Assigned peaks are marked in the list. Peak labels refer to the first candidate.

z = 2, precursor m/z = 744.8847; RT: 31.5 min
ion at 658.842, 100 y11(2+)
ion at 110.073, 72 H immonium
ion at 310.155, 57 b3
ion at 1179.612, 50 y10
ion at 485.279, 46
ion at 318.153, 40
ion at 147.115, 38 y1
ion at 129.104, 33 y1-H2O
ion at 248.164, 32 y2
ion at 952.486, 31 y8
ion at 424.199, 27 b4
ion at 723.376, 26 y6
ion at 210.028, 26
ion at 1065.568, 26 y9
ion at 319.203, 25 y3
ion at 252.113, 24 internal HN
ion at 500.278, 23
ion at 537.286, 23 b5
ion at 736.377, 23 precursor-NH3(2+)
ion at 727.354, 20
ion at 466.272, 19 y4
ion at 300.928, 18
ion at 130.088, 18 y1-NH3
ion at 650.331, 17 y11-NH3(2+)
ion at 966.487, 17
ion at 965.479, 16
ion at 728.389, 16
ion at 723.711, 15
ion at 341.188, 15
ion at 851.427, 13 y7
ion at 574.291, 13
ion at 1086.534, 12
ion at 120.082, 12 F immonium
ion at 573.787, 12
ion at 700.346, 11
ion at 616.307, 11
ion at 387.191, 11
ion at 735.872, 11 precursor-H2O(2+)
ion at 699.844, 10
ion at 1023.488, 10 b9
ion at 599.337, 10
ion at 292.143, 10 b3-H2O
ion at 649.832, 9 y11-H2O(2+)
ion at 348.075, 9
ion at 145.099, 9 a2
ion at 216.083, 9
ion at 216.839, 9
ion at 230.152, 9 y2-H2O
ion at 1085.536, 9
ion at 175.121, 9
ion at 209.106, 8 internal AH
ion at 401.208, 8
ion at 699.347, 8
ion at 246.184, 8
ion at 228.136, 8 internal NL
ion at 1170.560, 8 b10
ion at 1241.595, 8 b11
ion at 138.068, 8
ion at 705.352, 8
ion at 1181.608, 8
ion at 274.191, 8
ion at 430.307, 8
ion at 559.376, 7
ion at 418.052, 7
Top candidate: TAHNLTQQEFATK
How sure: 99%
Chemical formula: C64H101N19O22
Mass error: +12.1 ppm
Bond coverage: 10 of 12
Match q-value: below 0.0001
Stretches of unproven order: T1-A2, Q8-E9

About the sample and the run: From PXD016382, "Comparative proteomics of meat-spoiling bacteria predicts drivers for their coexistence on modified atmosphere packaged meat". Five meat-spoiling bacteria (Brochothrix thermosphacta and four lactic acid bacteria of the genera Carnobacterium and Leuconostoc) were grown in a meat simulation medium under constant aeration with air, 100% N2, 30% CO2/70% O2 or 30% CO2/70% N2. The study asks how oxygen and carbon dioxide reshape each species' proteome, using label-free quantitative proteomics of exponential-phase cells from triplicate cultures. Digestion enzyme: trypsin. Recorded with HCD fragmentation (instrument: Q Exactive HF-X).